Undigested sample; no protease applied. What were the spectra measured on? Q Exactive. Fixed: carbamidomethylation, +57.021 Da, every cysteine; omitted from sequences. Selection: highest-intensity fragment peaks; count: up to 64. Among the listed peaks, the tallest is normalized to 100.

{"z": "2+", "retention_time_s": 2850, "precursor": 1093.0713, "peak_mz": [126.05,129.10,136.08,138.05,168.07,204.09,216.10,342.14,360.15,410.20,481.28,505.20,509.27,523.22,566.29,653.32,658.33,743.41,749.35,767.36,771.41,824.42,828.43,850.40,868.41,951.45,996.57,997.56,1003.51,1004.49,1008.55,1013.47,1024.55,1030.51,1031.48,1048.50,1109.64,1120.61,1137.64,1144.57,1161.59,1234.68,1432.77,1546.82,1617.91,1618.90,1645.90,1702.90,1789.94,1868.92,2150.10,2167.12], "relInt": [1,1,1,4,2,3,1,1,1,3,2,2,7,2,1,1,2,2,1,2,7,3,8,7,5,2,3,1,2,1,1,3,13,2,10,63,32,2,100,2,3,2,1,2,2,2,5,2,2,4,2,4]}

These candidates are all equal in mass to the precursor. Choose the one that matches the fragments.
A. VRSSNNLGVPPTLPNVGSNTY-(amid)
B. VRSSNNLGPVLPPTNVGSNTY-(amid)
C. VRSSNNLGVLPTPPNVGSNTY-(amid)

Pick B, VRSSNNLGPVLPPTNVGSNTY-(amid). Tally of matched b and y ions: 11 for A, 14 for B and 11 for C.

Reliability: 0.99
Assigned peaks: Imm-Y = 136.08 | internal TN = 216.10 | internal GSNT = 360.15 | internal PPTN = 410.20 | internal PPTNV = 509.27 | y5-NH3 = 523.22 | internal PPTNVG = 566.29 | b6 = 658.33 | a7 = 743.41 | b7 = 771.41 | b8 = 828.43 | y9 = 951.45 | b10 = 1024.55 | y10-H2O = 1030.51 | y10-NH3 = 1031.48 | y10 = 1048.50 | a11 = 1109.64 | b11-NH3 = 1120.61 | b11 = 1137.64 | y11-NH3 = 1144.57 | y11 = 1161.59 | b12 = 1234.68 | b14 = 1432.77 | b15 = 1546.82 | b16 = 1645.90 | b17 = 1702.90 | b18 = 1789.94